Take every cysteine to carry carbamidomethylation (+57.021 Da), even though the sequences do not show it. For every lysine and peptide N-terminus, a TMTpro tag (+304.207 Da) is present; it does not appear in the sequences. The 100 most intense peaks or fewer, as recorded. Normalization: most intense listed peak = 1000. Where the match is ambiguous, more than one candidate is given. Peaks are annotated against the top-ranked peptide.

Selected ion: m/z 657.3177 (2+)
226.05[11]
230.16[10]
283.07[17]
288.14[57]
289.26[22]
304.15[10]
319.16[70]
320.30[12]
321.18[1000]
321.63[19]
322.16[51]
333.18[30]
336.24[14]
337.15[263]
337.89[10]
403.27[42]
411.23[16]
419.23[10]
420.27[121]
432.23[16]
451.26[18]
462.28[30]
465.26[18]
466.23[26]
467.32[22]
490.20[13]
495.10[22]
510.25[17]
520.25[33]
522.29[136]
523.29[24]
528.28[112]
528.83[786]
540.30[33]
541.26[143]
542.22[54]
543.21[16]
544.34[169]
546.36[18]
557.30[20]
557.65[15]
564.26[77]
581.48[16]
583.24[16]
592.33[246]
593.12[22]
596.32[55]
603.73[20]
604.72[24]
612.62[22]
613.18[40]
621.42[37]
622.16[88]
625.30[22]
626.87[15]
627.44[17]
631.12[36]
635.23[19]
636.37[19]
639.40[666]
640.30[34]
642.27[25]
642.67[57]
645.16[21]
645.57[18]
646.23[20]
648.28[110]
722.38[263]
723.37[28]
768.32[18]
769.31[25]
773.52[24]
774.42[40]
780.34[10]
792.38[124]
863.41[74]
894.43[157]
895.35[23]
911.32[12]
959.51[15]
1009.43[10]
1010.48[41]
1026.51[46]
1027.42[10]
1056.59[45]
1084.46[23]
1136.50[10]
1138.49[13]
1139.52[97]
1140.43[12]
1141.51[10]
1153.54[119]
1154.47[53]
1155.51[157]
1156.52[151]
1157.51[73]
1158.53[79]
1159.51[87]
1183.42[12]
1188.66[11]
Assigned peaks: 522.29 y4 | 722.38 y6 +AE | 894.43 y8 +GD | 420.27 b1 +D | 592.33 b3 +GD | 792.38 b5 +AE | 863.41 b6 +A | 1010.48 b7 +F | 1139.52 b8 +E | 774.42 b5-H2O | 564.26 a3 | 648.28 p-H2O++ | 523.29 y4 M+1 | 723.37 y6 M+1 | 895.35 y8 M+1 | 1140.43 b8 M+1
Possible identities: {"DGDAEAFER": "99%"}
Formula: C49[13C]7H85N13[15N]2O21
Calculated mass: 1312.6220 Da
Precursor mass error: -0.9 ppm
Intensity explained: 22%
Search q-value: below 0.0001
From protein: RNA polymerase sigma factor (KY5_7769c, A0A291QMP0)
Taxon: Streptomyces formicae
Precursor neutral mass: 1312.621 Da

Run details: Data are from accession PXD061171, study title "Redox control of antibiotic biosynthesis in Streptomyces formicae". The sample analysed here came from Streptomyces formicae. Experimental condition: material: whole-cell biomass; medium: SFM agar; time: 5 days growth. Proteolysis was carried out with trypsin. The peptide ions were fragmented by CID; the mass spectrometer was Orbitrap Eclipse. Fragment tolerance: 0.5 m/z.